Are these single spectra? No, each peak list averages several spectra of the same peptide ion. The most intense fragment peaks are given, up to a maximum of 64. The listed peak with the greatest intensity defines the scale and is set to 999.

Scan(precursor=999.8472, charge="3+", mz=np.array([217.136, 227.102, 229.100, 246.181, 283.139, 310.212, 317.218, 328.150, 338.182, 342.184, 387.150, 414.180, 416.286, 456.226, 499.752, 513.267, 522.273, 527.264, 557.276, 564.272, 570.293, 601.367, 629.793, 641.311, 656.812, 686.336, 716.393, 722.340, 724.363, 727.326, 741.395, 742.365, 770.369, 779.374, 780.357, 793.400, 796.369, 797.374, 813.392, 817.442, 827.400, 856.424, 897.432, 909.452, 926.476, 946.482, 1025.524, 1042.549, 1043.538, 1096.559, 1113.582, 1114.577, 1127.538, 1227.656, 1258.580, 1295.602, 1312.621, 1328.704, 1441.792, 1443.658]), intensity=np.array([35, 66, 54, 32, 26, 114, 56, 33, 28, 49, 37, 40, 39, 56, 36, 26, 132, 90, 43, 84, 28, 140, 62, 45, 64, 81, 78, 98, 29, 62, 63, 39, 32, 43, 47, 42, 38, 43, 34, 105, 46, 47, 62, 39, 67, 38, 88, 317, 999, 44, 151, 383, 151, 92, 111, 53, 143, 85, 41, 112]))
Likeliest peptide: GQPMLNTAIDAAEMILTLAPETN(+0.98)GQVAVK
Confidence: 99%
Modified residues: deamidation on N23
Chemical formula: C129H217N33O44S2
Theoretical neutral mass: 2996.5199 Da
Explained intensity: 64%
Backbone bonds with an ion: 20 of 28
Species: Escherichia coli
Residues whose order the peaks leave open: G1-P3, T7-A8, D10-E13, G24-Q25, V28-K29
Peak assignments: y2 (246.181), y3 (317.218), y4 (416.286), y6 (601.367), y7 (716.393), y8 (817.442), y9 (946.482), y10 (1043.538), y10++ (522.273), y11 (1114.577), y12 (1227.656), y13 (1328.704), y14 (1441.792), b3 (283.139), b4 (414.180), b5 (527.264), b6 (641.311), b8 (813.392), b9 (926.476), b13 (1312.621), b14 (1443.658), y10-H2O (1025.524), y10-H2O++ (513.267), y11-H2O (1096.559), b8-NH3 (796.369), b9-NH3 (909.452), b13-NH3 (1295.602), int. PE (227.102), int. PM (229.100), int. PET (328.150), int. PML (342.184), int. DAAE (387.150), int. PMLN (456.226), int. PMLNT (557.276)

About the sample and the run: The sample derives from Escherichia coli. The fragments were produced by HCD.